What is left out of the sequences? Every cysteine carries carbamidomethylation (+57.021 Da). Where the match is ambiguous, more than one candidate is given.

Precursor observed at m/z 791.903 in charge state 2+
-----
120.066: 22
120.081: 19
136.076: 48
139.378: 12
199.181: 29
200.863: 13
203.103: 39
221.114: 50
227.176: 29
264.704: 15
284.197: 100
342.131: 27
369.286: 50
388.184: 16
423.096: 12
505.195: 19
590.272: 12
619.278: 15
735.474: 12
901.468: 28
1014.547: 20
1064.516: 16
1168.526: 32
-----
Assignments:
| m/z | ion |
|---|---|
| 120.066 | y1 +T |
| 221.114 | y2 +T |
| 227.176 | b2 +LL |
| 284.197 | b3 +G |
| 901.468 | b8 |
| 1014.547 | b9 +L |
| 203.103 | y2-H2O |
| 388.184 | y4-H2O |
| 1168.526 | y10-H2O |
| 199.181 | a2 |
| 342.131 | int(PED) |
| 505.195 | int(PEDY) |
| 136.076 | imm Y |
Peptide: LLGLPEDYLYGQTT
Assignment confidence: probable
Molecular formula: C73H111N15O24; Share of listed intensity explained: 72%; Backbone bonds with an ion: 6 of 13; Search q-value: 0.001; From protein: DNA topoisomerase 2-alpha (TOP2A, P11388); Neutral mass: 1581.791 Da; Termini: one end was not made by the enzyme

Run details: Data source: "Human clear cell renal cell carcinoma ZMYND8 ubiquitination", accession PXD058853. The sample was obtained from Homo sapiens. Experimental condition: strain: HEK293T; material: cell lysate immunoprecipitate; genotype: overexpression of tagged ZMYND8, ubiquitin and SPOP. Protease used: trypsin. The experiment used LTQ Orbitrap Elite as its mass spectrometer. Fragment m/z values are singly charged equivalents where a charge could be assigned, and as recorded otherwise.